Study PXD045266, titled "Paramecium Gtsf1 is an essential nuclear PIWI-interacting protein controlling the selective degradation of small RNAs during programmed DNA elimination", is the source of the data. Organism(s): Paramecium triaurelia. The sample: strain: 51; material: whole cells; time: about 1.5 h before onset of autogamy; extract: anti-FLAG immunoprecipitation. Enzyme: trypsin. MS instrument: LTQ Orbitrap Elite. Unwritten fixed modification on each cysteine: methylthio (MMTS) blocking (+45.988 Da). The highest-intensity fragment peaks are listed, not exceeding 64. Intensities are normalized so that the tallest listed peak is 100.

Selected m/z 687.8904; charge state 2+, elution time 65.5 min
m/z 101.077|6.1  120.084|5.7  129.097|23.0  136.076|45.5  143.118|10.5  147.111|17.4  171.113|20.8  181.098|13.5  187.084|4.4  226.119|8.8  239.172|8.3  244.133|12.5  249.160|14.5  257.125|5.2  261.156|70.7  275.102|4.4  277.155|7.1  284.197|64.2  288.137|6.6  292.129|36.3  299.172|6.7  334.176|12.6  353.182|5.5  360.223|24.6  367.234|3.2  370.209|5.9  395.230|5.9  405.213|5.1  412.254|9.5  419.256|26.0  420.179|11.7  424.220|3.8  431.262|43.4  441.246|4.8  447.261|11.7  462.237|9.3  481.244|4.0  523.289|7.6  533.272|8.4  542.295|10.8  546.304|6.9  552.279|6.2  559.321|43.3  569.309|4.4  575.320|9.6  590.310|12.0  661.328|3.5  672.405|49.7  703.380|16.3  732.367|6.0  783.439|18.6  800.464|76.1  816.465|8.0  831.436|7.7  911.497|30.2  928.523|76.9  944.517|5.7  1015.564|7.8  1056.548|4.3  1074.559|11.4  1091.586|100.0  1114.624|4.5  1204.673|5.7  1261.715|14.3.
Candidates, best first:
- LGIYQQIQAVNK, probability 99%
Calculated monoisotopic mass: 1373.7667 Da
Bond coverage: 10 of 11
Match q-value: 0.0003
Order not fixed by the main ion series: L1-G2
Identified fragments: 147.111 = y1, 261.156 = y2, 360.223 = y3, 431.262 = y4, 559.321 = y5, 672.405 = y6, 800.464 = y7, 928.523 = y8, 1091.586 = y9, 1204.673 = y10, 171.113 = b2, 284.197 = b3, 447.261 = b4, 575.320 = b5, 703.380 = b6, 816.465 = b7, 944.517 = b8, 1015.564 = b9, 1114.624 = b10, 542.295 = y5-NH3, 783.439 = y7-NH3, 911.497 = y8-NH3, 1074.559 = y9-NH3, 143.118 = a2, 249.160 = IY-CO internal, 257.125 = QQ internal, 277.155 = IY internal, 292.129 = YQ internal, 299.172 = QAV internal, 334.176 = GIY internal, 370.209 = QQI internal, 405.213 = IYQ internal, 412.254 = IQAV internal, 441.246 = QIQA internal, 462.237 = GIYQ internal, 533.272 = IYQQ internal, 136.076 = Y immonium